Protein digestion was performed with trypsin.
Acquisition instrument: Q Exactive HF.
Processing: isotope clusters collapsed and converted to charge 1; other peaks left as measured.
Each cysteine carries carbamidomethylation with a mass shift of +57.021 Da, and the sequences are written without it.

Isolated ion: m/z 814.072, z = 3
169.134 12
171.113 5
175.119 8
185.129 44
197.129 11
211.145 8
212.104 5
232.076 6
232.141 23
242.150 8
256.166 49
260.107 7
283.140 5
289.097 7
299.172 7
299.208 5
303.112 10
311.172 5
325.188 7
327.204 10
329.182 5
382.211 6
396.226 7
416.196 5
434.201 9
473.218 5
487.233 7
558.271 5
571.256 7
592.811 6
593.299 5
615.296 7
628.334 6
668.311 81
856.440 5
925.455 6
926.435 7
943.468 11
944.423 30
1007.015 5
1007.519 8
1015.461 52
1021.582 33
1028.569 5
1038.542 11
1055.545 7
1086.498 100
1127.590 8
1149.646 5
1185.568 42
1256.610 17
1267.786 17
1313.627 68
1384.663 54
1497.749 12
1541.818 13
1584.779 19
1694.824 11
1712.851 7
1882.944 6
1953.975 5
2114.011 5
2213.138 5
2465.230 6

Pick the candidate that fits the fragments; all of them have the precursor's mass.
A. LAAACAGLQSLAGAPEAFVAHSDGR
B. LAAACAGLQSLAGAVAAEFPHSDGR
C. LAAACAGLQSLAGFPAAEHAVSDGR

Answer: B (LAAACAGLQSLAGAVAAEFPHSDGR). Tally of matched b and y ions: 23 for A, 27 for B and 21 for C.

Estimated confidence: 0.99
Fragment matches:
- int. GL, 171.113
- y1, 175.119
- b2, 185.129
- int. AC, 232.076
- y2, 232.141
- int. LQ, 242.150
- b3, 256.166
- int. CAG, 289.097
- int. GLQ, 299.172
- a4, 299.208
- int. AAC, 303.112
- int. LQS-H2O, 311.172
- b4, 327.204
- int. LQS, 329.182
- y4, 434.201
- b5, 487.233
- b6, 558.271
- y5, 571.256
- b7, 615.296
- y6, 668.311
- b9, 856.440
- b10-H2O, 925.455
- b10-NH3, 926.435
- b10, 943.468
- y8, 944.423
- y9, 1015.461
- b11-H2O, 1038.542
- y10, 1086.498
- b12, 1127.590
- y11, 1185.568
- y12, 1256.610
- y13, 1313.627
- y14, 1384.663
- y15, 1497.749
- y16, 1584.779
- y17-H2O, 1694.824
- y17, 1712.851
- y19, 1882.944
- y20, 1953.975
- y21, 2114.011